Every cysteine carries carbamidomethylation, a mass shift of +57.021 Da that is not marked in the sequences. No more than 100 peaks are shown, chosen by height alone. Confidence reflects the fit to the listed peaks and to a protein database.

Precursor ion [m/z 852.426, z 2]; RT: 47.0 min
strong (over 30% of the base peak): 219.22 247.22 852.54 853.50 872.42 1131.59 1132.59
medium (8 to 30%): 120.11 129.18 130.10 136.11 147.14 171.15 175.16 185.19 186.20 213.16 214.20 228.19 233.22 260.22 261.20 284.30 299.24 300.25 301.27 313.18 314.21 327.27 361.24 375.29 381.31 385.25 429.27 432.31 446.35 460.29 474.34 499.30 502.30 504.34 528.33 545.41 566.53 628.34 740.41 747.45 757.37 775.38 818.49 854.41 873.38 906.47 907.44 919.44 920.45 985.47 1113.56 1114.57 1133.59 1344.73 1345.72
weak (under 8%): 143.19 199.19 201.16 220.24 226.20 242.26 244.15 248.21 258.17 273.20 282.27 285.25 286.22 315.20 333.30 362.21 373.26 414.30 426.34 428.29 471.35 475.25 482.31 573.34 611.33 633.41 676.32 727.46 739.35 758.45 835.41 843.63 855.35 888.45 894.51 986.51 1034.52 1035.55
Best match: VFIGGVPDTANEEDIK
Conf.: 99%
PTMs: none; Elemental formula: C75H118N18O27; Calculated mass: 1702.8414 Da; Bond coverage: 13 of 15; Protein: RRM domain-containing protein (A0A913Y9J9); Protein's organism: Exaiptasia diaphana; Order taken from the database: V1-F2
Peak assignments: y1 = 147.14, y2 = 260.22, y3 = 375.29, y4 = 504.34, y5 = 633.41, y6 = 747.45, y7 = 818.49, y8 = 919.44, y8++ = 460.29, y9 = 1034.52, y10 = 1131.59, y10++ = 566.53, y13 = 1344.73, b2 = 247.22, b5 = 474.34, b6 = 573.34, y1-H2O = 129.18, y2-H2O = 242.26, y10-H2O = 1113.56, y10-NH3 = 1114.57, a2 = 219.22, a5 = 446.35, a6 = 545.41, prec-H2O++ = 843.63, F immonium = 120.11, y8 isotope = 920.45, y10 isotope = 1132.59, y13 isotope = 1345.72

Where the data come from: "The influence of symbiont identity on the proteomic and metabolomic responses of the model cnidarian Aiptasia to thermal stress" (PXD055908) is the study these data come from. Sample origin: Exaiptasia diaphana. The study asks how the identity of the dinoflagellate symbiont (native Breviolum minutum versus non-native Symbiodinium microadriaticum or Durusdinium trenchii) shapes the host proteome and metabolome response of the anemone Aiptasia to heat stress. Inoculated anemones were kept at control temperature or ramped to 32 °C, with 5 replicate jars per symbiont and temperature, and the host fraction was analysed. Conditions of this sample: material: host tissue fraction (symbionts removed). The proteins underwent trypsin digestion. Acquisition details: instrument Orbitrap Fusion Lumos, fragmentation HCD. Fragments were measured at unit resolution, so match them within 0.5 m/z.